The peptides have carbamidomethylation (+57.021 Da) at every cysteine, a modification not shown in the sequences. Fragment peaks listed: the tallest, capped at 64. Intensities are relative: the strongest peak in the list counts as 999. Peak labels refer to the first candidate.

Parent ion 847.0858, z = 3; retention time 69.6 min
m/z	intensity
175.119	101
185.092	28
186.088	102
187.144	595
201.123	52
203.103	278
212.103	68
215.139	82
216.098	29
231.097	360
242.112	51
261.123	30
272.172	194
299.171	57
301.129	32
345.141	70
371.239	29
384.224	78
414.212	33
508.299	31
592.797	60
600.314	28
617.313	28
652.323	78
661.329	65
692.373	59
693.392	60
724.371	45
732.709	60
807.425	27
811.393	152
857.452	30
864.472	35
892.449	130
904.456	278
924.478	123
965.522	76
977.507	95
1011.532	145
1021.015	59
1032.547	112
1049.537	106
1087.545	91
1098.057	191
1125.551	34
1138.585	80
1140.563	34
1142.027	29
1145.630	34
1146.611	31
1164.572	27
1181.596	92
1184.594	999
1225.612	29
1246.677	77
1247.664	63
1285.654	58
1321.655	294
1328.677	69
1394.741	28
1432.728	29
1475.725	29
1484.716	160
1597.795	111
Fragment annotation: 175.119 = y1 | 201.123 = LS internal | 203.103 = a2 | 212.103 = NP internal | 231.097 = b2 | 242.112 = PGS internal | 261.123 = PY internal | 272.172 = y2 | 301.129 = YH internal | 345.141 = b3 | 414.212 = LYH internal | 592.797 = y10²⁺ | 652.323 = y11-H2O²⁺ | 661.329 = y11²⁺ | 724.371 = y6 | 811.393 = y7 | 892.449 = y15²⁺ | 924.478 = y8 | 977.507 = y17²⁺ | 1021.015 = y18²⁺ | 1049.537 = y19²⁺ | 1087.545 = y9 | 1098.057 = y20²⁺ | 1125.551 = b21-H2O²⁺ | 1184.594 = y10 | 1321.655 = y11 | 1484.716 = y12 | 1597.795 = y13
Top candidate: TENPGSGLSVLYHPYLSSTYTPR, probability 0.99
Modifications: none
Error: -1.4 ppm
Intensity explained: 60%
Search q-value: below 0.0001
Protein match: Uncharacterized protein (DPMN_063520, A0A9D4HK83)
Residues: 5-27
Residues whose order the peaks leave open: T1-E2, G7-L8, S9-V10, S18-T21

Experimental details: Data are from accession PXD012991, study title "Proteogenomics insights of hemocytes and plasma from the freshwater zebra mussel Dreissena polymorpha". The specimen is from Dreissena polymorpha. Proteolysis: trypsin. Note that the instrument was Q Exactive.